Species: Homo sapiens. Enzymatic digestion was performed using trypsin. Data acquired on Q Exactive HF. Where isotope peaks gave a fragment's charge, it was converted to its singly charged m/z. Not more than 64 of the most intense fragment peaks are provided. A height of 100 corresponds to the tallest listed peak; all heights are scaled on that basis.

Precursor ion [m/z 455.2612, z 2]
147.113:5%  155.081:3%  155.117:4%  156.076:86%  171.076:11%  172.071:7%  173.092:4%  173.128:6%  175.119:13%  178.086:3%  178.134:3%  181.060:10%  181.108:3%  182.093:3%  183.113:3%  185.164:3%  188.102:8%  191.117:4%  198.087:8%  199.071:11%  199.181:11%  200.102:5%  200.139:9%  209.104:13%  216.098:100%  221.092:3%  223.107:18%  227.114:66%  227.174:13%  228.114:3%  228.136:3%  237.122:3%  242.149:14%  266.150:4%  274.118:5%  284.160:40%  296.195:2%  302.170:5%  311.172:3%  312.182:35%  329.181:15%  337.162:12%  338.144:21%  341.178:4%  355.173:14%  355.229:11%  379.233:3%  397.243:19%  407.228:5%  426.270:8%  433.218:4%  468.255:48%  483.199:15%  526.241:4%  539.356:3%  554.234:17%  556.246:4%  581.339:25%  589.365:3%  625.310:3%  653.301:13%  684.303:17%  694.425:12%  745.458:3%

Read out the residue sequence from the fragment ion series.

The precursor has m/z 455.2612 and charge 2+, which gives a neutral mass of 908.508 Da.

Start at 19.018 (water plus a proton) and follow the y series from the C-terminus:
y1 156.076: +137.058 = H
y2 227.114: +71.038 = A
y3 355.173: +128.059 = Q
y4 468.255: +113.082 = L/I
y5 581.339: +113.084 = L/I
y6 694.425: +113.086 = L/I
From the final y ion to the full peptide (MH+): 215.09 = a gap that fits N + T, or Q + S (order open)

Reading from the N-terminal end, the b series starts at a proton (1.007):
b2 216.098: +215.091 = a gap that fits N + T, or Q + S (order open)
b3 329.181: +113.083 = L/I

That gives <gap 215.091>LLLQAH; these steps do not settle the rest. Leu and Ile weigh the same, so both are written L.

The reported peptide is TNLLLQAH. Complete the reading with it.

- TN: calculated 215.091, observed 215.091
Its calculated mass is 908.508 Da, and the precursor gives 908.508.

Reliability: 99%
Peak labels: 156.08 is y1; 188.10 is a2; 198.09 is b2-H2O; 199.07 is b2-NH3; 199.18 is internal-LL-CO; 200.10 is internal-QA; 200.14 is internal-NL-CO; 209.10 is y2-H2O; 216.10 is b2; 227.11 is y2; 227.17 is internal-LL; 228.14 is internal-NL; 242.15 is internal-LQ; 311.17 is b3-H2O; 329.18 is b3; 337.16 is y3-H2O; 338.14 is y3-NH3; 355.17 is y3; 426.27 is internal-LLQA; 468.26 is y4; 581.34 is y5; 694.43 is y6